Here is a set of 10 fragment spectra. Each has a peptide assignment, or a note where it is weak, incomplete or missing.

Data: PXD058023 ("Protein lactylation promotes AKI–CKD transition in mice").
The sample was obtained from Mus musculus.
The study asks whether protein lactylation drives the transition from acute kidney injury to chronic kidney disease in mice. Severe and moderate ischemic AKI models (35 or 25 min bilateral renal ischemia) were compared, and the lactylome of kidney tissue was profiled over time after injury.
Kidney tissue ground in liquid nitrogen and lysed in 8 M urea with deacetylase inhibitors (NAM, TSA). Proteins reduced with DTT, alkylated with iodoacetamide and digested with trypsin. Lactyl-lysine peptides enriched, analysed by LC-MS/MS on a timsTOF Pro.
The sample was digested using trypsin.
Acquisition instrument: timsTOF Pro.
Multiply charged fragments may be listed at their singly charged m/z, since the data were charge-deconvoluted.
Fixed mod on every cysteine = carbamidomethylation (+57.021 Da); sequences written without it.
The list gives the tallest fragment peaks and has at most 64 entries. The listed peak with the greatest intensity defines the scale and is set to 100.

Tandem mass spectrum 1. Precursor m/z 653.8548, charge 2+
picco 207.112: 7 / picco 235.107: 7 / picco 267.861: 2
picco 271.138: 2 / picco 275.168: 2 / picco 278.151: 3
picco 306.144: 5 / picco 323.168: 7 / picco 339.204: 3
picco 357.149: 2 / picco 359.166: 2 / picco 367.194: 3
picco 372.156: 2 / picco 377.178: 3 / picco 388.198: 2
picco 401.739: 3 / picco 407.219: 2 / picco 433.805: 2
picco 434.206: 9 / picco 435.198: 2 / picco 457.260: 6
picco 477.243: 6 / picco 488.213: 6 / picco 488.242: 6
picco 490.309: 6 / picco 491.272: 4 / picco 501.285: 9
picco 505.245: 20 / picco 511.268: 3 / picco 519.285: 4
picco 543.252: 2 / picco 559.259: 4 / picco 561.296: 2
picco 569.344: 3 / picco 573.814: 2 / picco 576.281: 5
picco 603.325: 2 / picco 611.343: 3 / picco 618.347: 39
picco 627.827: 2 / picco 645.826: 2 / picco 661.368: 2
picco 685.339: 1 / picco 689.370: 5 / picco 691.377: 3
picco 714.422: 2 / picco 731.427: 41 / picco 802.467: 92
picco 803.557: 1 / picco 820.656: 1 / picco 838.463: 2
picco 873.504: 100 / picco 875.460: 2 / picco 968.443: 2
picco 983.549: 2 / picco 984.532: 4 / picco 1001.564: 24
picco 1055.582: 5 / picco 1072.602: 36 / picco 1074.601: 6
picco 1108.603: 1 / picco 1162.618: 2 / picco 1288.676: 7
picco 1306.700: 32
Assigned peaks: y2 = 275.168; y4 = 618.347; y5 = 731.427; y6 = 802.467; y6++ = 401.739; y7 = 873.504; y8 = 1001.564; y8++ = 501.285; y9 = 1072.602; b2 = 235.107; b3 = 306.144; b4 = 434.206; b5 = 505.245; b6 = 576.281; b7 = 689.370; y8-H2O = 983.549; y8-NH3 = 984.532; y9-NH3 = 1055.582; b5-NH3 = 488.213; b6-NH3 = 559.259; a2 = 207.112; a3 = 278.151; a5 = 477.243; a7 = 661.368; precursor = 1306.700; int AQA = 271.138
Interpretation: SFAQAAIEK[hydroxyisobutyryl]QK
Confidence: 0.75
Close rivals: SFAQAAIEKQK[hydroxyisobutyryl] [0.15]
Source protein: Isoleucine--tRNA ligase, mitochondrial (Iars2, Q8BIJ6); Taxon: Mus musculus

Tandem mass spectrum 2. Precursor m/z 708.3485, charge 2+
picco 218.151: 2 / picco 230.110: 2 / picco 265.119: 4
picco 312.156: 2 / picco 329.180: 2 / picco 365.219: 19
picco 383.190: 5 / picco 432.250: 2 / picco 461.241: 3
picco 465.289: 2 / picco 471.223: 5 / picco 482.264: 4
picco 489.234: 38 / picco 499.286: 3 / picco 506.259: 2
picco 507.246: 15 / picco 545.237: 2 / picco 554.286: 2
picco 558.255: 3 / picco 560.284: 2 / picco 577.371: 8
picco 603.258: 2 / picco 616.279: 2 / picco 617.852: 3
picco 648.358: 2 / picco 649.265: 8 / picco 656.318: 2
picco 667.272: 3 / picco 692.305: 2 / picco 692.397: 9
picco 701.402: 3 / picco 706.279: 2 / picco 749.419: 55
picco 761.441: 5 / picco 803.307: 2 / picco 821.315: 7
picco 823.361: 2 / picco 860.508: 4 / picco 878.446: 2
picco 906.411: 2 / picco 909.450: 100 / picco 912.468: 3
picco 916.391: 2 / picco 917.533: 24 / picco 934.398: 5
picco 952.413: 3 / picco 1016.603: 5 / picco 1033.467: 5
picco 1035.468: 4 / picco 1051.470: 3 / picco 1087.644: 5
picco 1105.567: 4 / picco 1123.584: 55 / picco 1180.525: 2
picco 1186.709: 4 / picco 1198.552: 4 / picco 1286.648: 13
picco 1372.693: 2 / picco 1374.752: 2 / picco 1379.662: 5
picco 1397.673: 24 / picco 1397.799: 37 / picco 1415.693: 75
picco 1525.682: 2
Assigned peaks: y2 = 218.151; y3 = 365.219; y5 = 577.371; y6 = 692.397; y7 = 749.419; y8 = 909.450; y9 = 1123.584; y10 = 1286.648; b3 = 507.246; b4 = 667.272; b7 = 952.413; b8 = 1051.470; b9 = 1198.552; y9-H2O = 1105.567; b3-H2O = 489.234; b4-H2O = 649.265; b5-H2O = 706.279; b6-H2O = 821.315; b7-H2O = 934.398; b8-H2O = 1033.467; b9-H2O = 1180.525; a2 = 265.119; precursor = 1415.693
Interpretation: EYK[hydroxyisobutyryl]CGDLVFAK
Confidence: 0.90
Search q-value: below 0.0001; Source protein: Hepatoma-derived growth factor (Hdgf, P51859); Taxon: Mus musculus

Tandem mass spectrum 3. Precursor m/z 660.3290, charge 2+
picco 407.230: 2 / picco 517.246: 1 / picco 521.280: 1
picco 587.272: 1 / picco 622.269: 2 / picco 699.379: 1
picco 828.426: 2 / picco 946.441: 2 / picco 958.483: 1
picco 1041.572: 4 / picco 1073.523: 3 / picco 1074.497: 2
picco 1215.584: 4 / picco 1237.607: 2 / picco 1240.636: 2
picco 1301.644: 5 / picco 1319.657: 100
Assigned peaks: y3 = 407.230; y7 = 1041.572; y7++ = 521.280; b4 = 622.269; b8++ = 587.272
Interpretation: DYK[hydroxyisobutyryl]EYKPYK
Confidence: 0.35

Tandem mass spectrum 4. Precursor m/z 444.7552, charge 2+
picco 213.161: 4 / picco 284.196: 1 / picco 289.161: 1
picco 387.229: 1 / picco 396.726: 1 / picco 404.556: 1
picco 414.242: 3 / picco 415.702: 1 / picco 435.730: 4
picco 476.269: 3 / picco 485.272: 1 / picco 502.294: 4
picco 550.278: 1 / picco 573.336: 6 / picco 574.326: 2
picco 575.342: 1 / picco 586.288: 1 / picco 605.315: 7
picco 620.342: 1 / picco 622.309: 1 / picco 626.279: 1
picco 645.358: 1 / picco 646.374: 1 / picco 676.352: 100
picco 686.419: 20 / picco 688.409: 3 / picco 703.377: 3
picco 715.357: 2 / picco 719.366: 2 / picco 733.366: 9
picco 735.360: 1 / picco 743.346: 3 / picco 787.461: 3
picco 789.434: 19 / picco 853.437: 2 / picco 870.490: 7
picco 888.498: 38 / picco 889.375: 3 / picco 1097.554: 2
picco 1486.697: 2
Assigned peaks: y3 = 476.269; y4 = 605.315; y5 = 676.352; y6 = 789.434; b2 = 213.161; b3 = 284.196; precursor = 888.498
Interpretation: VIAEK[hydroxyisobutyryl]DK
Confidence: 0.55
Close rivals: VIAEKDK[hydroxyisobutyryl] [0.35]
Source protein: Kinectin (Ktn1, Q61595); Taxon: Mus musculus

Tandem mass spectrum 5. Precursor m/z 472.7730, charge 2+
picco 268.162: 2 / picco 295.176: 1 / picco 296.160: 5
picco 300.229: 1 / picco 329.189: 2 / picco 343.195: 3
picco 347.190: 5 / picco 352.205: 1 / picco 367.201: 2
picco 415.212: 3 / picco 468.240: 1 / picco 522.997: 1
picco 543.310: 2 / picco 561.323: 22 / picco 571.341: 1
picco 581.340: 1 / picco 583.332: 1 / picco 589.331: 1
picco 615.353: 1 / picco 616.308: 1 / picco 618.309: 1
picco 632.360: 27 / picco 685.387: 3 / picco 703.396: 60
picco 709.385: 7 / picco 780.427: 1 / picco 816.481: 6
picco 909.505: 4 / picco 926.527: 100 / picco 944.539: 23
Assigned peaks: y3 = 347.190; y4 = 561.323; y5 = 632.360; y6 = 703.396; y6++ = 352.205; y7 = 816.481; y4-H2O = 543.310; y6-H2O = 685.387; y6-H2O++ = 343.195; b3-H2O = 295.176; b3-NH3 = 296.160; b6-H2O = 709.385; b7-H2O = 780.427; precursor = 944.539
Interpretation: QLAAK[hydroxyisobutyryl]EAK
Confidence: 0.90
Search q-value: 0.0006; Source protein: Prelamin-A/C (Lmna, P48678); Taxon: Mus musculus

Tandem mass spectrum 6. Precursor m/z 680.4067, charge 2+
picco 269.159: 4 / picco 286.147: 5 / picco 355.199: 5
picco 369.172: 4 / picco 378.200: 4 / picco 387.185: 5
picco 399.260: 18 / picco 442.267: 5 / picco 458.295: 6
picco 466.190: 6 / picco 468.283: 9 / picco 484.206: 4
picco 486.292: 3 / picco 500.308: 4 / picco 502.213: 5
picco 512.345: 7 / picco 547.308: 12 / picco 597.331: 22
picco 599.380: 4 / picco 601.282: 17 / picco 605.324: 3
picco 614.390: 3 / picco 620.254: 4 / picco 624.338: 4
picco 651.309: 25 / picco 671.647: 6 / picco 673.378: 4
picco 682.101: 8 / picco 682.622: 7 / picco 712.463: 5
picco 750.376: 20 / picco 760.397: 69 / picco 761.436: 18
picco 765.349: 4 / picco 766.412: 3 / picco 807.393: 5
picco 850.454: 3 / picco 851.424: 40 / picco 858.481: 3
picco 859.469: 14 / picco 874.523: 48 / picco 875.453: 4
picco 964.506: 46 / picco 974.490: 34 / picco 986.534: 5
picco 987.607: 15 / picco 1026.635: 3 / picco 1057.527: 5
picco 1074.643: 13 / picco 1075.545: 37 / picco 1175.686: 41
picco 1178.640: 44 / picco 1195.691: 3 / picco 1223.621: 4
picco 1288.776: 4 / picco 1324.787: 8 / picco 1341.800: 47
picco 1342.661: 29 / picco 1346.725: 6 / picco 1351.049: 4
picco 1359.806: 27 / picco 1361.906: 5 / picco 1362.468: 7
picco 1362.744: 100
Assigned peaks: y5 = 547.308; y6 = 761.436; y7 = 874.523; y8 = 987.607; y9 = 1074.643; y10 = 1175.686; y11 = 1288.776; b5 = 486.292; b6 = 599.380; b4-H2O = 355.199; b5-H2O = 468.283; b11-H2O = 1195.691; a5 = 458.295; precursor = 1359.806
Interpretation: ALTSILK[hydroxyisobutyryl]TEGLK
Confidence: 0.90
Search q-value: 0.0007; Source protein: Mitochondrial 2-oxoglutarate/malate carrier protein (Slc25a11, Q9CR62); Taxon: Mus musculus; Cleavage: one end was not made by the enzyme

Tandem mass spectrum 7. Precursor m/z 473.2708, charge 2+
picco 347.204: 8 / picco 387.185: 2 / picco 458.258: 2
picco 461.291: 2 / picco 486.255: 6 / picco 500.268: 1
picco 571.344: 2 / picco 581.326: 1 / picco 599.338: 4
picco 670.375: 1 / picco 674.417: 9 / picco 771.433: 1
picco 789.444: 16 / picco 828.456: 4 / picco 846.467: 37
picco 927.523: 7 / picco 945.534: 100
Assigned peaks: y3 = 347.204; y5 = 674.417; y6 = 789.444; y7 = 846.467; b4 = 486.255; b5 = 599.338; b6 = 670.375; y7-H2O = 828.456; b5-H2O = 581.326; a4 = 458.258; a5 = 571.344; precursor = 945.534; int GDK[hydroxyisobutyryl] = 387.185; int GDK[hydroxyisobutyryl]I = 500.268
Interpretation: VGDK[hydroxyisobutyryl]IATR
Confidence: 0.90
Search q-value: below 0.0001; Source protein: Transketolase (Tkt, P40142); Taxon: Mus musculus

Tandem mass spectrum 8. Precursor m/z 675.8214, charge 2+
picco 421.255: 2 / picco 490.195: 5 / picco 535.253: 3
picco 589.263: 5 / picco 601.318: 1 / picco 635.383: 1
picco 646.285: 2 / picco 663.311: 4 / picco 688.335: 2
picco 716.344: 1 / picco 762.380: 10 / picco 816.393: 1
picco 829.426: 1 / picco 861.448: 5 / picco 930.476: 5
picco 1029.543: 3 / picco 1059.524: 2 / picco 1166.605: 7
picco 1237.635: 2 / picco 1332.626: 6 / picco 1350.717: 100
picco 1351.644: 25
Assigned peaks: y4 = 535.253; y5 = 663.311; y6 = 762.380; y7 = 861.448; b3 = 490.195; b4 = 589.263; b5 = 688.335; b6 = 816.393; y5-NH3 = 646.285
Interpretation: CDK[hydroxyisobutyryl]VVQDLCK
Confidence: 0.40

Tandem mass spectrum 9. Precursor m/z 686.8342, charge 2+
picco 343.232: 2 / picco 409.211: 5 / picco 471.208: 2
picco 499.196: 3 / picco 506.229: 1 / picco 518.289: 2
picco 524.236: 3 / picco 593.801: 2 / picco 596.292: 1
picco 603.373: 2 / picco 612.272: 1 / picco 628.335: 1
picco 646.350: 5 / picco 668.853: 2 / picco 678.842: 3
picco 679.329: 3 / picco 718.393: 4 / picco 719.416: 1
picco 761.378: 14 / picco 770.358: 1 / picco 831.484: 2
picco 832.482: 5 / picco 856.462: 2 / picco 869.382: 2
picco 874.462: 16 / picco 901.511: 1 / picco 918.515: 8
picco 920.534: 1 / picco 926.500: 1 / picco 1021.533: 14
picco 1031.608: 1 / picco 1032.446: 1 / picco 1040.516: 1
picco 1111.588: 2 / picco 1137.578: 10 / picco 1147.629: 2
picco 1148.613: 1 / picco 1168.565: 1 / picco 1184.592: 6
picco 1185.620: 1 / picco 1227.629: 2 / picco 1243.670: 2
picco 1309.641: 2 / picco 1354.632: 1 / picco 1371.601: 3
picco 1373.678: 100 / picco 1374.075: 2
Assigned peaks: y3 = 518.289; y4 = 646.350; y5 = 761.378; y6 = 874.462; y7 = 1021.533; y8 = 1184.592; b4 = 499.196; y4-H2O = 628.335; a4 = 471.208
Interpretation: GMYFLDQK[hydroxyisobutyryl]ER
Confidence: 0.90
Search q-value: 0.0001; Source protein: Unconventional myosin-VIIb (Myo7b, Q99MZ6); Taxon: Mus musculus

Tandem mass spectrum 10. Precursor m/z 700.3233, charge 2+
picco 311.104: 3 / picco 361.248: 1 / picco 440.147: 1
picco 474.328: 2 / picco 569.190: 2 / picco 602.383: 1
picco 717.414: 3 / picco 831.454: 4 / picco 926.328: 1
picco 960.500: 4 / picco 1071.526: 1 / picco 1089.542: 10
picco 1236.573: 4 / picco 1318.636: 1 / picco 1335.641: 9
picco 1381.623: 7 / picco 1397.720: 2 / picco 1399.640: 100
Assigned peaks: y2 = 361.248; y3 = 474.328; y4 = 602.383; y5 = 717.414; y6 = 831.454; y7 = 960.500; y8 = 1089.542; y9 = 1236.573; b2 = 311.104; b3 = 440.147; b4 = 569.190; b7 = 926.328; y8-H2O = 1071.526; precursor = 1399.640
Interpretation: YM[Oxidation]EENDQLK[hydroxyisobutyryl]K
Confidence: 0.90
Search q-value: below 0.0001; Source protein: B-cell receptor-associated protein 31 (Bcap31, Q61335); Taxon: Mus musculus